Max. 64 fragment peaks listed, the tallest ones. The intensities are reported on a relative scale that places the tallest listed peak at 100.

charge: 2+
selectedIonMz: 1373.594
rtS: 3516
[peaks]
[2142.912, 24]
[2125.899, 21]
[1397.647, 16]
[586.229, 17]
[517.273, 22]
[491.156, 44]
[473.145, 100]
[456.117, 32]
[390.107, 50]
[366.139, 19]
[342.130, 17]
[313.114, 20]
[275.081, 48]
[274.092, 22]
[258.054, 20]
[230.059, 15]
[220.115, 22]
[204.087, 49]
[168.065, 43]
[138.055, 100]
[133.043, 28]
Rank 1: C(cam)NDTIPEDFQEFQTQNFDRLDN
Probability: 90%
Also possible: none found
Elemental formula: C116H168N32O44S
Matched intensity: 52%
Cleavages seen: 5 of 21
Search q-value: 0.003
Protein match: Thrombospondin-4 (THBS4, F7E0P3)
Residues: 940-961
Precursor neutral mass: 2745.173 Da
Residues whose order the peaks leave open: C1-N2, I5-E11, F12-D18, R19-N22
Labelled peaks: 133.04: a1, 258.05: b2-NH3, 275.08: b2, 342.13: internal-PED, 390.11: b3, 473.15: b4-H2O, 491.16: b4, 517.27: y4, 586.23: b5-H2O, 1397.65: y11, 2125.90: y17-NH3

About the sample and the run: This one is from Equus caballus. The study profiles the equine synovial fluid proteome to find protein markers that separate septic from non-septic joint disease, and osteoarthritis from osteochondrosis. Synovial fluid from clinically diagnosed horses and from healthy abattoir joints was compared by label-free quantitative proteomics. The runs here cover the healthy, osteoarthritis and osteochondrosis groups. The sample: material: synovial fluid; health: osteochondrosis; extract: ProteoMiner low-abundance protein enrichment, on-bead tryptic digest. Cleavage enzyme: trypsin. These spectra were measured on Q Exactive.